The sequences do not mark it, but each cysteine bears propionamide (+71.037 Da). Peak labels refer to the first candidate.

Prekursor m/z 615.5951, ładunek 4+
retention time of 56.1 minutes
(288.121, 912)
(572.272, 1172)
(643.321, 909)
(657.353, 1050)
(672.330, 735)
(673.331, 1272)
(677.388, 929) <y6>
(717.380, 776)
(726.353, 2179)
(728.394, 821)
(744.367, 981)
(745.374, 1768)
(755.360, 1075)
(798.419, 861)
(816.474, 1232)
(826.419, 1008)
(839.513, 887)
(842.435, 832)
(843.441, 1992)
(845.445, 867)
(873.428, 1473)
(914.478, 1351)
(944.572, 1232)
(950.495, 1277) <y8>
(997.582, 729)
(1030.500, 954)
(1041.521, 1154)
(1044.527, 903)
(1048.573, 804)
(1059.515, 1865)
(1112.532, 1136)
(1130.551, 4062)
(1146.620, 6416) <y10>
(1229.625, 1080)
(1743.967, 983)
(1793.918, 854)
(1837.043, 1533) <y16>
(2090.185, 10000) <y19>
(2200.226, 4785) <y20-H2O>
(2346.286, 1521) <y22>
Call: [Acetyl]-AGAQPGVHALQLKPVCVSDSLKK (fairly high)
Modifications: acetylation on the N-terminus | Chemical formula: C108H183N31O32S | Calculated mass: 2458.3366 Da | Share of listed intensity explained: 40% | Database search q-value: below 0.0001 | Organism: Homo sapiens | Order taken from the database: G2-Q4, P5-V7, H8-K13, P14-V15, C16-V17, S18-K23

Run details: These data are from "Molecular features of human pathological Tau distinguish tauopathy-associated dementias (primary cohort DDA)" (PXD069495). The sample was taken from Homo sapiens. Proteolytic enzyme: trypsin. Analysis was carried out on timsTOF Pro.